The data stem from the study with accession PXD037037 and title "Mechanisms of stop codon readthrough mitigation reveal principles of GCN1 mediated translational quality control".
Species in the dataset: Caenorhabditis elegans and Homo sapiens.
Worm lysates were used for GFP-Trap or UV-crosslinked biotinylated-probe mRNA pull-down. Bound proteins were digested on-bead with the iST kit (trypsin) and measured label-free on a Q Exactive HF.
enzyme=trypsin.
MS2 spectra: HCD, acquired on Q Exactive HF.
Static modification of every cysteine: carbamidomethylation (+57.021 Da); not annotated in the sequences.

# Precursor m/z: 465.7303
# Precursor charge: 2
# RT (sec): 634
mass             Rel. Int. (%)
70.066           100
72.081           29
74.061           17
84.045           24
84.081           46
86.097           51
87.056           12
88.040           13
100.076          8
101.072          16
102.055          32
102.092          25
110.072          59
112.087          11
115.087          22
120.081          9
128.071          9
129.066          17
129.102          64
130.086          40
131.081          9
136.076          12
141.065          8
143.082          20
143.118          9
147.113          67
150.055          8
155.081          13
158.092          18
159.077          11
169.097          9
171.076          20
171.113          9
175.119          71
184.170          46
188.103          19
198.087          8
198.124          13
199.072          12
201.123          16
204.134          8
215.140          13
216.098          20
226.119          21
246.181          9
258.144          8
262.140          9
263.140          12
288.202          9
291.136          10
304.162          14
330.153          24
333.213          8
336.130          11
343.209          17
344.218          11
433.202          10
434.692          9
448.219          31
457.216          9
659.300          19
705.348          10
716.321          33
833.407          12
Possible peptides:
1) PQENESVK (0.85)
2) another sequence or form (0.15)
Modifications: none; Formula: C38H63N11O16; Mass error: +0.7 ppm; Matched intensity: 38%; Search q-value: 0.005; Source protein: Homeobox protein cut-like (CELE_Y56A3A.7, A7DTF5); Organism: Caenorhabditis elegans; Order taken from the database: E3-E5
Peak annotations: 70.066 (immonium P); 72.081 (immonium V); 84.045 (immonium E-H2O); 84.081 (immonium K-NH3); 87.056 (immonium N); 101.072 (immonium Q); 102.055 (immonium E); 129.102 (y1-H2O+); 130.086 (y1-NH3+); 147.113 (y1+); 198.124 (a2+); 226.119 (b2+); 246.181 (y2+); 333.213 (y3+); 457.216 (precursor-NH3++); 705.348 (y6+); 833.407 (y7+)